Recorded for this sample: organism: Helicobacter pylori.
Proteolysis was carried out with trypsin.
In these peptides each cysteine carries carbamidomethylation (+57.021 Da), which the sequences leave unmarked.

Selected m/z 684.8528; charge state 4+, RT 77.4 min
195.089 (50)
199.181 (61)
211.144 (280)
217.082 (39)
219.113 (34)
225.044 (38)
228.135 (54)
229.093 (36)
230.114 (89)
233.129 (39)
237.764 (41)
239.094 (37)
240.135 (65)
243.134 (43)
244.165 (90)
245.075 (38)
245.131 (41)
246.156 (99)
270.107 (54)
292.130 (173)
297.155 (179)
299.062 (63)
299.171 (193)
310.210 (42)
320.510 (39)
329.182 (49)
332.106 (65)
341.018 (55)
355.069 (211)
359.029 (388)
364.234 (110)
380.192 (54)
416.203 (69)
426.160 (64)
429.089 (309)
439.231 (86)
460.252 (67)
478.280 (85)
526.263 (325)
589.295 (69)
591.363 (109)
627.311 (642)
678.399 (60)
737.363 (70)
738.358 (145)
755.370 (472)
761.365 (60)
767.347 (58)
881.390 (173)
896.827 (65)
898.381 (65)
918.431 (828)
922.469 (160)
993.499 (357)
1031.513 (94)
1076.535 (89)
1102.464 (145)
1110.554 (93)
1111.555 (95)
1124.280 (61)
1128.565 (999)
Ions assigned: y9 = 1128.565 | y7 = 918.431 | y5 = 627.311 | y6 = 755.370 | b10 = 993.499 | y4 = 526.263 | PI internal = 211.144 | YQ internal = 292.130 | b9 = 922.469 | b3 = 364.234 | b6 = 591.363 | y9-NH3 = 1111.555 | y8 = 1031.513 | y9-H2O = 1110.554 | QT internal = 230.114 | b11-H2O = 1076.535 | y3 = 439.231 | b5 = 478.280 | y6-H2O = 737.363 | b12-H2O²⁺ = 589.295 | a2 = 199.181 | b7 = 678.399 | GGI internal = 228.135 | HG internal = 195.089 | TGAV internal = 329.182 | SE internal = 217.082 | ED internal = 245.075
Candidates:
* LIHGGISEDATTGAVSVPIYQTSTYR (very high)
Modified residues: none | Chemical formula: C120H190N32O41 | Calculated monoisotopic mass: 2735.3766 Da | Error: +2.0 ppm | Backbone bonds with an ion: 13 of 25 | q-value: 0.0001 | Precursor neutral mass: 2735.382 Da | Order not fixed by the main ion series: L1-H3, E8-D9, T11-V17, T24-R26